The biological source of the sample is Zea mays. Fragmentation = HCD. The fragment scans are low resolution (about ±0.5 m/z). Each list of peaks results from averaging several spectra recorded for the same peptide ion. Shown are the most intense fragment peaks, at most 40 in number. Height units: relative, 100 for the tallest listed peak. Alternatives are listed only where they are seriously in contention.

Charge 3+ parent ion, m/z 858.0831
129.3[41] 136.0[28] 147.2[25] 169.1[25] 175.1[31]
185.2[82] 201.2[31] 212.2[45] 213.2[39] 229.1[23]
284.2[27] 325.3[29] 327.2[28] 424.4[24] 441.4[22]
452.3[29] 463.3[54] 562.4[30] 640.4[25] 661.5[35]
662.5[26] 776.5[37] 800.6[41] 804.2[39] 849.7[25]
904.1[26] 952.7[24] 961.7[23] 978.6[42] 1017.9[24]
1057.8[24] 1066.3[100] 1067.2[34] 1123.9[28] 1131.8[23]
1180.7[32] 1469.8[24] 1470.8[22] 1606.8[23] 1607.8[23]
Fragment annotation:
147.2 y1 +K
463.3 y4 +SND
562.4 y5 +V
661.5 y6 +V
776.5 y7 +D
978.6 y9 +AM
804.2 y14^2+
1017.9 y18^2+
1066.3 y19^2+ +P
1123.9 y20^2+ +N
1180.7 y21^2+ +N
327.2 b3 +VLN
441.4 b4 +N
1057.8 y19-H2O^2+
424.4 b4-NH3
185.2 a2
Peptide call: VLNNPNITVHFN(deam)TEAMDVVSNDK (confidence 0.55); else VLNNPN(deam)ITVHFNTEAMDVVSNDK (confidence 0.40)
Localization is not certain.